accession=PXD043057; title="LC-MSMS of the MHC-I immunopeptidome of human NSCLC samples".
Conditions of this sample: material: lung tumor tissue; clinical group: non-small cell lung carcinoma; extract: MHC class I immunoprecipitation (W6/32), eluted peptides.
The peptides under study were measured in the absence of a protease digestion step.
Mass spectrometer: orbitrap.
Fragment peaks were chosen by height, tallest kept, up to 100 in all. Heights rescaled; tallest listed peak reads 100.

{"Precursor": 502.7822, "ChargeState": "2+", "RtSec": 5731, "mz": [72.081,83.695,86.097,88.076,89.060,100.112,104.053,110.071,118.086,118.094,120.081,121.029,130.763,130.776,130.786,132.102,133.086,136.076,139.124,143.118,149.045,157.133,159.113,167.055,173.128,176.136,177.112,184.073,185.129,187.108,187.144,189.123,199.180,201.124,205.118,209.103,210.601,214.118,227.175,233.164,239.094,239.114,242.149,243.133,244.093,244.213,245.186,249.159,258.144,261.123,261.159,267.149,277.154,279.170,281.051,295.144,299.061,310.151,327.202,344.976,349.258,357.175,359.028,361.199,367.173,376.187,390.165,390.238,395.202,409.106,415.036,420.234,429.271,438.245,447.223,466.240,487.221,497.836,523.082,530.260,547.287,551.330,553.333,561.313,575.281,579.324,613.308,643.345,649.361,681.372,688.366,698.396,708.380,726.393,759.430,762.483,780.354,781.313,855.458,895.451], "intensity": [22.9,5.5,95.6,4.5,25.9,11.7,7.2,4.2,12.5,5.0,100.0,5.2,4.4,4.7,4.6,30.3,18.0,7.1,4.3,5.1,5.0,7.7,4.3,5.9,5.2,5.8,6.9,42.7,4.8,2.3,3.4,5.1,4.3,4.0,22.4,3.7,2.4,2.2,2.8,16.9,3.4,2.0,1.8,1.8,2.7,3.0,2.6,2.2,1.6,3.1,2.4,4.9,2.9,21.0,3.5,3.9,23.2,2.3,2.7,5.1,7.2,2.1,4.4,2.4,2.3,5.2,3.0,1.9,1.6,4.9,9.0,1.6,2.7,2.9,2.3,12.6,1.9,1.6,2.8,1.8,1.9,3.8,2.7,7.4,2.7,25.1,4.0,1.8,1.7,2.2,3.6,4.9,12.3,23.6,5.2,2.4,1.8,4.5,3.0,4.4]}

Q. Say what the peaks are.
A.
m/z 132.10: y1 +L
m/z 279.17: y2 +F
m/z 209.10: b2 +AH
m/z 310.15: b3 +T
m/z 367.17: b4 +G
m/z 466.24: b5 +V
m/z 579.32: b6 +I
m/z 726.39: b7 +F
m/z 261.16: y2-H2O
m/z 561.31: b6-H2O
m/z 708.38: b7-H2O
m/z 855.46: b8-H2O
m/z 438.25: a5
m/z 551.33: a6
m/z 698.40: a7
m/z 239.11: int. HT
m/z 258.14: int. TGV
m/z 267.15: int. FF-CO
m/z 295.14: int. FF
m/z 395.20: int. HTGV
m/z 72.08: Imm-V
m/z 86.10: Imm-L/I
m/z 110.07: Imm-H
m/z 120.08: Imm-F

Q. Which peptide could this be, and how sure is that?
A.
  AHTGVIFFL (confidence 99%)

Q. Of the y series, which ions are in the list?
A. y1 and y2.

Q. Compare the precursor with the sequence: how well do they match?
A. Error +0.7 ppm vs. calculated m/z 502.7818.

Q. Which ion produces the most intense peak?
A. The ion at m/z 120.081 is Imm-F, corresponding to the immonium ion of phenylalanine.